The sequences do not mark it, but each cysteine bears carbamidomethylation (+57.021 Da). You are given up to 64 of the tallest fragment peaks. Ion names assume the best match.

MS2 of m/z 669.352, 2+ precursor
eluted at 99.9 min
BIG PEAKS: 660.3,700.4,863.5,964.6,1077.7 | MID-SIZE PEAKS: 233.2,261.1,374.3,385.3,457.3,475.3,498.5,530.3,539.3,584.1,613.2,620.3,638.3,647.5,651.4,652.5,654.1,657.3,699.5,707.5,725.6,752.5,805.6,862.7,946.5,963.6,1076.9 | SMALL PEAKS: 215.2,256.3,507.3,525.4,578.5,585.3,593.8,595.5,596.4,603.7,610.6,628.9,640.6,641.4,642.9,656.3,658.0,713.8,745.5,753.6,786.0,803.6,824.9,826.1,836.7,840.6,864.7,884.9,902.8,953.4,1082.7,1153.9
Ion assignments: y2 +AR(+10) (256.3) | y3 +E (385.3) | y4 +I (498.5) | y6 +SD (700.4) | y7 +Y (863.5) | y8 +T (964.6) | y9 +I (1077.7) | y9^2 (539.3) | b2 +LF (261.1) | b3 +I (374.3) | b4 +T (475.3) | b5 +Y (638.3) | b6 +S (725.6) | b7 +D (840.6) | b8 +I (953.4) | b9 +E (1082.7) | y5-18 (595.5) | y8-18 (946.5) | y9-18^2 (530.3) | b4-18 (457.3) | b5-18 (620.3) | b6-18 (707.5) | a2 (233.2) | y10^2 or y5 (613.2) | parent-18^2 (660.3) | y7 iso1 (864.7)
ID: LFITYSDIEAR(+10), almost certain
Mods: a heavy SILAC label on R11; Molecular formula: C55[13C]6H94N10[15N]4O19; Theoretical neutral mass: 1336.6902 Da; Order not fixed by the main ion series: L1-F2, A10-R11

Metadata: The sample analysed here came from Staphylococcus aureus subsp. aureus str. Newman. Proteins were cut into peptides with trypsin. Fragmented using CID. MS2 resolution: low (0.5 m/z tolerance).